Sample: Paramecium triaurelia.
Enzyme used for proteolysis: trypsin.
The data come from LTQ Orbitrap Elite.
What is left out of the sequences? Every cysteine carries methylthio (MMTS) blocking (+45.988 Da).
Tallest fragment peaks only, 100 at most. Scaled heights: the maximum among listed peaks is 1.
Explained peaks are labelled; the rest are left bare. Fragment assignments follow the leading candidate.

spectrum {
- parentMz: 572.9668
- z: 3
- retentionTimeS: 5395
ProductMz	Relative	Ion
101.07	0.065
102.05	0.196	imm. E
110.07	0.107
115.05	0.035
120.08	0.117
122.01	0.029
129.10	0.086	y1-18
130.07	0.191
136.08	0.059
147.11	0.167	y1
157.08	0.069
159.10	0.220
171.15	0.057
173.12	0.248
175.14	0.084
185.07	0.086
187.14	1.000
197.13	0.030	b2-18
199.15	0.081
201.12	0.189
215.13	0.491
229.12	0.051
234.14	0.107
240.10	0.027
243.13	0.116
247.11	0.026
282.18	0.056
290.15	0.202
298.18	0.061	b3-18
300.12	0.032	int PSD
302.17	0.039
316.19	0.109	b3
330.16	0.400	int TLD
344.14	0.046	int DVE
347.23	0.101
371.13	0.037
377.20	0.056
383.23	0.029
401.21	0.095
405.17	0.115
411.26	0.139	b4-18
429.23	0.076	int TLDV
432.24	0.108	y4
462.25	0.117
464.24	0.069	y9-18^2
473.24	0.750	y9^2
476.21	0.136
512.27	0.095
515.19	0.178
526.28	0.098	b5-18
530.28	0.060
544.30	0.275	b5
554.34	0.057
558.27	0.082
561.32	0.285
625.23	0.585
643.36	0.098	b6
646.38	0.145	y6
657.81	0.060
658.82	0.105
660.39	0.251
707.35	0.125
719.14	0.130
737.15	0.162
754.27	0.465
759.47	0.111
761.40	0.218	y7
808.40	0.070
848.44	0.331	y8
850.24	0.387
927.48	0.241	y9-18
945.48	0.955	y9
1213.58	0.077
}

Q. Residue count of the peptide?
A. Peptide length = 16 residues.

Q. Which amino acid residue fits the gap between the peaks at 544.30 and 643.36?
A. A residue mass of 99.07, that of valine (V), matches the observed gap of 99.06.

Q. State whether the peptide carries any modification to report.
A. No modification to report.

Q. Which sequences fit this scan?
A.
  TITLDVEPSDTIDAVK [99%]

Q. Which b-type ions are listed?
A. b3, b5 and b6.

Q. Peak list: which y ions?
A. y1, y4, y6, y7, y8 and y9.

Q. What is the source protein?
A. Ubiquitin-like domain-containing protein (POCTA_138.1.T0260305, A0A8S1TL76, Paramecium octaurelia), residues 58 to 73 (not unique: other genes encoding it, 5).